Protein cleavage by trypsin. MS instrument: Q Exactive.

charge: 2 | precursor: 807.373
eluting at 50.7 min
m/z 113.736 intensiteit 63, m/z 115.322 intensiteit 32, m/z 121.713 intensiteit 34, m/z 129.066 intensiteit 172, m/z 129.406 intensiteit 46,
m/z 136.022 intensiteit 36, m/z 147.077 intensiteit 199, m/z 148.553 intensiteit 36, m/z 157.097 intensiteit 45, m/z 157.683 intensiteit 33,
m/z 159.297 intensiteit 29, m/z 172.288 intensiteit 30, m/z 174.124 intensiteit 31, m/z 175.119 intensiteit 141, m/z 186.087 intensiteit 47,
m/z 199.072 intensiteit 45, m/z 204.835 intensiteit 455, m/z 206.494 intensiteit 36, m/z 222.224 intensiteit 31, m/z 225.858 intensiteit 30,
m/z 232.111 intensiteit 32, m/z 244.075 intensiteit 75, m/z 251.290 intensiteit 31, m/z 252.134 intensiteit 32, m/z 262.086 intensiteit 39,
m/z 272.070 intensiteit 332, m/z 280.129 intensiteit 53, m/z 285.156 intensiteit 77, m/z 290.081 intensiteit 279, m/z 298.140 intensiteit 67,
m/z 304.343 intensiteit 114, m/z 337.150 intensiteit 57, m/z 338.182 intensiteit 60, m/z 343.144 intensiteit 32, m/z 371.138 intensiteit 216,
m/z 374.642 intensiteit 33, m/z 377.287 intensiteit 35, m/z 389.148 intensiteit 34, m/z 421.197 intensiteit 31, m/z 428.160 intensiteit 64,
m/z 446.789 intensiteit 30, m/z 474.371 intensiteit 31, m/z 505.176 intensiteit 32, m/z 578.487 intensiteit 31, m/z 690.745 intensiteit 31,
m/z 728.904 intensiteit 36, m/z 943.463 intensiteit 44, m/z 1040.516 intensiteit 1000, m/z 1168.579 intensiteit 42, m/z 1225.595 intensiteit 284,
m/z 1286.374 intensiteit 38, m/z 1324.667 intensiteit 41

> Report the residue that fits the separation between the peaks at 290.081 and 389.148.
They sit 99.067 apart, and that matches valine (V) (residue mass 99.068).

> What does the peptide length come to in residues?
It has 13 residues.

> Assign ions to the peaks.
157.10 VG internal; 175.12 y1; 186.09 GQ internal; 262.09 a2; 272.07 b2-18; 285.16 VGQ internal; 290.08 b2; 338.18 y2; 371.14 b3-18; 389.15 b3; 428.16 b4-18; 943.46 y7; 1040.52 y8; 1168.58 y9; 1225.60 y10; 1324.67 y11

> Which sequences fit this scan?
EC(cam)VGQPNTNYIYR (99%)

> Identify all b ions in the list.
b2 and b3.

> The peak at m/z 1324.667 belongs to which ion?
m/z 1324.667: y11, the last 11 residues (VGQPNTNYIYR), charge 1+.